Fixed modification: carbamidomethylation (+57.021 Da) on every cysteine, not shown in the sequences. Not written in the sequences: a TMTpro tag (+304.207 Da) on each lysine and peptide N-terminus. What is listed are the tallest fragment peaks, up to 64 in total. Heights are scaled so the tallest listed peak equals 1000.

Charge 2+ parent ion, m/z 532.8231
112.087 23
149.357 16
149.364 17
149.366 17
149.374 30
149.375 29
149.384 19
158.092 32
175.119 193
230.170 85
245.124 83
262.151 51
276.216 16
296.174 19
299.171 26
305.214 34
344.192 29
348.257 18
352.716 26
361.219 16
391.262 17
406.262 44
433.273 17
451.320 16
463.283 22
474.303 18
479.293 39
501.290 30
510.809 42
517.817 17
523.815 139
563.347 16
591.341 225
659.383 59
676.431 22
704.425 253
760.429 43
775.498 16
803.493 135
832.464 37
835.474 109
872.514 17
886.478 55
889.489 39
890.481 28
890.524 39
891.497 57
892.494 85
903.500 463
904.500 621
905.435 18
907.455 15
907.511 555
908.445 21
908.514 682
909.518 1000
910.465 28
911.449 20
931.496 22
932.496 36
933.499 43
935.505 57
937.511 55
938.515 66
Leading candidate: TGQLVSR [almost certain, 99%]
Elemental formula: C39[13C]7H82N12[15N]2O14 | Matched intensity: 24% | Bond coverage: 6 of 6 | Protein: Mitochondrial potassium channel ATP-binding subunit (ABCB8, Q9NUT2) | Observed mass: 1063.632 Da
Ion assignments: immonium R-NH3 (112.087); y1-NH3 (158.092); y1 (175.119); y2-NH3 (245.124); y2 (262.151); GQL internal (299.171); cleaved tag (305.214); y3-NH3 (344.192); y3 (361.219); b1 (406.262); b2 (463.283); y4 (474.303); prec-H2O²⁺ (523.815); a3 (563.347); b3 (591.341); y6 (659.383); a4 (676.431); b4 (704.425); a5 (775.498); b5 (803.493); b6-H2O (872.514); b6 (890.524)

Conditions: The sample analysed here came from Homo sapiens. Experimental condition: strain: GSC456; material: glioblastoma stem cells; health: glioblastoma; fraction: 04. Proteolysis: trypsin. The peptide ions were fragmented by HCD; the mass spectrometer was Orbitrap Fusion Lumos.